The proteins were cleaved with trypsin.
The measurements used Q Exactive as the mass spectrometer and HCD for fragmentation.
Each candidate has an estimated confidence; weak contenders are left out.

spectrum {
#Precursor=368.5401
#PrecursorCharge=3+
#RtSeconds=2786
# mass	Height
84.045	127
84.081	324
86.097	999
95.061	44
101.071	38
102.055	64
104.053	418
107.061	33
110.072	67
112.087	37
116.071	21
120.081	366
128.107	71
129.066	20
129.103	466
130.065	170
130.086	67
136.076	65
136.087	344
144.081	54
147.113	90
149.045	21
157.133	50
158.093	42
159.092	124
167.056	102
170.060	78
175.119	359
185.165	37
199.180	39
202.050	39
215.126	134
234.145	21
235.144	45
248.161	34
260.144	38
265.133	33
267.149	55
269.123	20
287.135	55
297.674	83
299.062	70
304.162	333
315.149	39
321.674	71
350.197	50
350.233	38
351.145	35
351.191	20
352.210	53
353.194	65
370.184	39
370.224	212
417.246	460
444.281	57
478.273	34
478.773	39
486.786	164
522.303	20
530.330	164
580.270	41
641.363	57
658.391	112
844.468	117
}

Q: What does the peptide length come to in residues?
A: It contains 8 residues.

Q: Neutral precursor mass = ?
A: 1102.598 Da, found by subtracting 1.00728 from the m/z and multiplying the difference by 3.

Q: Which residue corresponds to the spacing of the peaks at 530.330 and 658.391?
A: The gap comes to 128.061. The residue that fits is glutamine (Q), residue mass 128.059.

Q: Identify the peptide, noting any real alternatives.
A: MKWQLLER
Est. probability: 0.99

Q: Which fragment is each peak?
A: 84.045: immonium E-H2O; 84.081: immonium K-NH3; 86.097: immonium L/I; 101.071: immonium Q; 102.055: immonium E; 104.053: immonium M; 112.087: immonium R-NH3; 158.093: y1-NH3; 159.092: immonium W; 175.119: y1; 260.144: b2; 287.135: y2-NH3; 304.162: y2; 417.246: y3; 478.273: y7-NH3^2+; 478.773: y7-NH3^2+ M+1; 486.786: y7^2+; 530.330: y4; 641.363: y5-NH3; 658.391: y5; 844.468: y6

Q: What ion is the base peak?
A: The ion immonium L/I gives the peak at m/z 86.097; it corresponds to the immonium ion of leucine or isoleucine.

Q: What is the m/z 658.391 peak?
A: The signal at m/z 658.391 corresponds to y5, namely the last 5 residues (QLLER), charge 1+.

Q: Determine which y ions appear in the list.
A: y1, y2, y3, y4, y5, y6 and y7.